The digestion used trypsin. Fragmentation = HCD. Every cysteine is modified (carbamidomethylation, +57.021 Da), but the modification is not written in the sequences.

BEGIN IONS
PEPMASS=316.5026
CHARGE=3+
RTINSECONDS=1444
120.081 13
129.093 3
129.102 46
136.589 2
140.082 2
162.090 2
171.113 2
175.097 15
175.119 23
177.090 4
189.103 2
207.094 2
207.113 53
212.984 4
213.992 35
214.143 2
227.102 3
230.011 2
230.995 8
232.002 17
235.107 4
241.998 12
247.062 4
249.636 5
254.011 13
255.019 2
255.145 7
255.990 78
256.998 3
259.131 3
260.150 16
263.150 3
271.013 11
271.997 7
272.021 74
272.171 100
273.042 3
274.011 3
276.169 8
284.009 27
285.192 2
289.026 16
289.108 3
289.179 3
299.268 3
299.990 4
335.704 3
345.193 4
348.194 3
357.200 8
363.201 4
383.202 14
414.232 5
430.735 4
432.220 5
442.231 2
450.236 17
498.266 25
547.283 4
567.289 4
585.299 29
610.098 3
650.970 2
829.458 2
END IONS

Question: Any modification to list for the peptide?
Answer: Modifications to report: none.

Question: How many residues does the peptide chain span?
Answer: 8 residues.

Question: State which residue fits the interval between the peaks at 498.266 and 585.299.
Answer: For a gap of 87.033, the match is serine (S), with residue mass 87.032.

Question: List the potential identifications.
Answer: SFKSPEPR 99%

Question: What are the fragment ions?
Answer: 120.081 [imm. F] | 136.589 [y2^2+] | 175.119 [y1] | 207.113 [a2] | 227.102 [int(PE)] | 235.107 [b2] | 249.636 [y4^2+] | 255.145 [y2-NH3] | 272.171 [y2] | 276.169 [int(FK)] | 345.193 [b3-H2O] | 348.194 [y6-H2O^2+] | 357.200 [y6^2+] | 363.201 [b3] | 383.202 [y3-H2O] | 430.735 [y7^2+] | 432.220 [b4-H2O] | 442.231 [int(KSPE)] | 450.236 [b4] | 498.266 [y4] | 547.283 [b5] | 567.289 [y5-H2O] | 585.299 [y5]

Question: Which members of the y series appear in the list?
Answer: y1, y2, y4, y5, y6 and y7.

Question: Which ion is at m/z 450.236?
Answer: m/z 450.236 is identified as b4, representing the first 4 residues (SFKS), charge 1+.